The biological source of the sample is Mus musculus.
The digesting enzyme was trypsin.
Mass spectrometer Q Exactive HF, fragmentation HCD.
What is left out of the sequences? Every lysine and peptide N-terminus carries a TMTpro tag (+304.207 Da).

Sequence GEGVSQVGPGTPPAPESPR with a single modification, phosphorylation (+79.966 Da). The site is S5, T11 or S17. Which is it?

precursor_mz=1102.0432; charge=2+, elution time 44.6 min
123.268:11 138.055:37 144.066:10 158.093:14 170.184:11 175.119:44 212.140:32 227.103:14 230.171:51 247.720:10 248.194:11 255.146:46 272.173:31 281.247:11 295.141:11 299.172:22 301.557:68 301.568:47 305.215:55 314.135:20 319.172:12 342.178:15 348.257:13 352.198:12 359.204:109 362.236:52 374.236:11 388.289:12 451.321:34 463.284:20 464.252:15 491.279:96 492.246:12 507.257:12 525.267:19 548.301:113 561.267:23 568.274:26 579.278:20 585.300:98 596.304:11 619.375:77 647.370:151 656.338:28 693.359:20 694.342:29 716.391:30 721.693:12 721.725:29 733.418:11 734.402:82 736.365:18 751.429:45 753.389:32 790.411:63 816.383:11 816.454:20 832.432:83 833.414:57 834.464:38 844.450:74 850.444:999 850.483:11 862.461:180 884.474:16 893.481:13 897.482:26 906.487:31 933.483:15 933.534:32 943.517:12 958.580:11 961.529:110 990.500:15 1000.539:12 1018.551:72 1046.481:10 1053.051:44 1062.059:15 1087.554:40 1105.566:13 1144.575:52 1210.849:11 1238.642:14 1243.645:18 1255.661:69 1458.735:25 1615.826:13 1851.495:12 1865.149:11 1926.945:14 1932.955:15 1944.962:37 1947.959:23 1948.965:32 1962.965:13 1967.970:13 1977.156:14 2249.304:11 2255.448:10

T11 is the modified position, so the peptide reads GEGVSQVGPGT(ph)PPAPESPR. The assignment to T11 agrees with b5 at 734.402, b6 at 862.461 and b7 at 961.529, while the assignment to S5 does not. A modification at T11 accounts for y3 at 359.204, y5 at 585.300 and y8 at 850.444, whereas one at S17 does not.

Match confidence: confident
Fragment annotation: y1 (175.119); y2 (272.173); y3 (359.204); y5 (585.300); y6 (656.338); y7 (753.389); y8 (850.444); b1 (362.236); b2 (491.279); b3 (548.301); b4 (647.370); b5 (734.402); b6 (862.461); b7 (961.529); b8 (1018.551); y1-NH3 (158.093); y2-NH3 (255.146); y3-NH3 (342.178); y5-NH3 (568.274); y7-NH3 (736.365); y8-H2O (832.432); y8-NH3 (833.414); y9-H3PO4 (933.483); y10-H3PO4 (990.500); y11-H3PO4 (1087.554); y12-H3PO4 (1144.575); y13-H3PO4 (1243.645); y15-H3PO4 (1458.735); b5-H2O (716.391); b6-H2O (844.450); b7-H2O (943.517); b8-H2O (1000.539); b11-H3PO4 (1255.661); a2 (463.284); a4 (619.375); a6 (834.464); a7 (933.534); precursor-H3PO4²⁺ (1053.051); internal PE (227.103); internal PES (314.135); internal PPAPE (492.246); internal PPAPES (579.278); cleaved tag (305.215)